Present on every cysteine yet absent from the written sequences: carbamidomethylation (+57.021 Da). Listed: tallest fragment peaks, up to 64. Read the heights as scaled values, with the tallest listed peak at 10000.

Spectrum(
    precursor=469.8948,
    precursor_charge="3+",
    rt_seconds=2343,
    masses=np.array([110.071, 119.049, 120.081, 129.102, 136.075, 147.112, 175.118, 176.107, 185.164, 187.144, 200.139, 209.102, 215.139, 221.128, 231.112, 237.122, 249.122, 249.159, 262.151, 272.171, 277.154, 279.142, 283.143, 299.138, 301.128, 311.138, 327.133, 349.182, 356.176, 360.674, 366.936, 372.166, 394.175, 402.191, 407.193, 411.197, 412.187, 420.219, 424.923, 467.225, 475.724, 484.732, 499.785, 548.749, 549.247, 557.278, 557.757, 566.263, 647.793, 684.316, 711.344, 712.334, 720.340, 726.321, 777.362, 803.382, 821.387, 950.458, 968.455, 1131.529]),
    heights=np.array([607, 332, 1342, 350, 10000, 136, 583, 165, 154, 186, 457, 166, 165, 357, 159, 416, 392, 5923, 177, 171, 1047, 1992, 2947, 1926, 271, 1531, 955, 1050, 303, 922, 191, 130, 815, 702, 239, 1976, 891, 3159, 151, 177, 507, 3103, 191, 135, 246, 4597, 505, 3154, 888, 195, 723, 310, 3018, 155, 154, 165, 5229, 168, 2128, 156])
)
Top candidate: LYYFTYHASSR
Est. probability: 99%
Runners-up: none found
PTMs: none
Monoisotopic mass: 1406.6619 Da
Error: +0.5 ppm
Share of listed intensity explained: 91%
From protein: Complement C1q subcomponent subunit B (C1QB, P02746)
Position in protein: 167-177
Protein's organism: Homo sapiens
Measured neutral mass: 1406.663 Da
Stretches of unproven order: none
Ion assignments: Imm-H at 110.071 | Imm-F at 120.081 | Imm-Y at 136.075 | y1 at 175.118 | internal HA at 209.102 | internal FT-CO at 221.128 | internal FT-H2O at 231.112 | internal FT at 249.122 | a2 at 249.159 | y2 at 262.151 | b2 at 277.154 | y5^2 at 279.142 | internal YF-CO at 283.143 | internal YY-CO at 299.138 | internal YH at 301.128 | internal YF at 311.138 | internal YY at 327.133 | y3 at 349.182 | y6^2 at 360.674 | internal YHA at 372.166 | internal YFT-H2O at 394.175 | y7-H2O^2 at 402.191 | y7^2 at 411.197 | internal YFT at 412.187 | y4 at 420.219 | y8-H2O^2 at 475.724 | y8^2 at 484.732 | internal FTYH at 549.247 | y5 at 557.278 | y9^2 at 566.263 | y10^2 at 647.793 | y6 at 720.340 | y7-H2O at 803.382 | y7 at 821.387 | y8 at 968.455

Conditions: The sample originates from Homo sapiens. Fragmentation = HCD.